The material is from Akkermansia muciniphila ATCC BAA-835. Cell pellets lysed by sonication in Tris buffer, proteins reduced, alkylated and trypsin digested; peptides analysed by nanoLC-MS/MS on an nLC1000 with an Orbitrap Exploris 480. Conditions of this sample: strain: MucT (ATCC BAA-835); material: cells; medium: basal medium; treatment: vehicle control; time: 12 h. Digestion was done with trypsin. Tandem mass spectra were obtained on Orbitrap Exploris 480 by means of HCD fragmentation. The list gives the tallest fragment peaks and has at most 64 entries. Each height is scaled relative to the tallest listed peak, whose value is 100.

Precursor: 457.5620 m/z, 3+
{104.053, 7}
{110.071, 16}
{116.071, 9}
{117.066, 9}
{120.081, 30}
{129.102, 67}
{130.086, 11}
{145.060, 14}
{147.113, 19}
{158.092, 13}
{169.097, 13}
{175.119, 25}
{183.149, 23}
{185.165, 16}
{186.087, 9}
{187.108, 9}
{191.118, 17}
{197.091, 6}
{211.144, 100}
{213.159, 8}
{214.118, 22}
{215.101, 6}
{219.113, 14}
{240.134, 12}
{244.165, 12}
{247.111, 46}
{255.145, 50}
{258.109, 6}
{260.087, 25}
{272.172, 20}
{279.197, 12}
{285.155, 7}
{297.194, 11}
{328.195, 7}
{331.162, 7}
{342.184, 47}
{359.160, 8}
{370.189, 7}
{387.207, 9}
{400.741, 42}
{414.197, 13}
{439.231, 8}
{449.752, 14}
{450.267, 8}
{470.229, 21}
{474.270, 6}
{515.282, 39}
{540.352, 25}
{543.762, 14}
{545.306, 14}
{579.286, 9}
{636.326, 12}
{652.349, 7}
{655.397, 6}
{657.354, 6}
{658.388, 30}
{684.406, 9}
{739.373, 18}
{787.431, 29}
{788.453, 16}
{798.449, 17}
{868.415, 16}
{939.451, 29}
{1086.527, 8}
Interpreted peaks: 110.071: imm. H | 120.081: imm. F | 129.102: y1-18 | 130.086: y1-17 | 147.113: y1 | 197.091: b2-17 | 214.118: b2 | 285.155: b3 | 370.189: y7^2 | 470.229: y9^2 | 515.282: y5 | 543.762: y10^2 | 579.286: y11^2 | 739.373: y7 | 868.415: y8 | 939.451: y9 | 1086.527: y10
Best match: VNAFAESHPEAAK (secure, 99%)
Mods: none | Chemical formula: C60H91N17O20 | Explained intensity: 29% | Backbone bonds with an ion: 7 of 12 | Organism: Akkermansia muciniphila
Probable second peptide in the scan: SGDVLVNGSPAKPK, 3+, precursor 456.92. Ions: 145.060: b2 | 244.165: y2 | 260.087: b3 | 540.352: y5 | 684.406: y7 | 798.449: y8